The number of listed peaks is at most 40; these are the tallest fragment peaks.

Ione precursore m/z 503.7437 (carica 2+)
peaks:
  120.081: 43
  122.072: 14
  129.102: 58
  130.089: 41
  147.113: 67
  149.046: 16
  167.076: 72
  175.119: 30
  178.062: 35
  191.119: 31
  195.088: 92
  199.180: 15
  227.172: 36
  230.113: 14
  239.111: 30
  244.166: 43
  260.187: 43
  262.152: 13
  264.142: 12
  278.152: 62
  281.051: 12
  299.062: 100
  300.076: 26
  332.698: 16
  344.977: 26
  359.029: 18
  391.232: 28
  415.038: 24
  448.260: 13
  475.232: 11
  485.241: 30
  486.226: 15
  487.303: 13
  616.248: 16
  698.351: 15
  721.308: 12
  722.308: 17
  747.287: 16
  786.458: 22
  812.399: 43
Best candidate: GHNSYGMLK
Reliability: almost certain
Calculated monoisotopic mass: 1005.4702 Da
Backbone bonds with an ion: 7 of 8
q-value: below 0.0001
Protein: Peptide chain release factor 2 (prfB, Q57DJ3)
Protein positions: 129-137
Measured neutral mass: 1005.473 Da
Residues whose order the peaks leave open: S4-Y5
Peaks accounted for: 129.102 y1-H2O+, 130.089 y1-NH3+, 147.113 y1+, 195.088 b2+, 391.232 y3+, 448.260 y4+, 475.232 y8++, 616.248 b6+, 698.351 y6+, 747.287 b7+, 812.399 y7+

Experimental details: The analysed material came from Brucella abortus. Protein digestion was performed with trypsin. Which instrument? Q Exactive.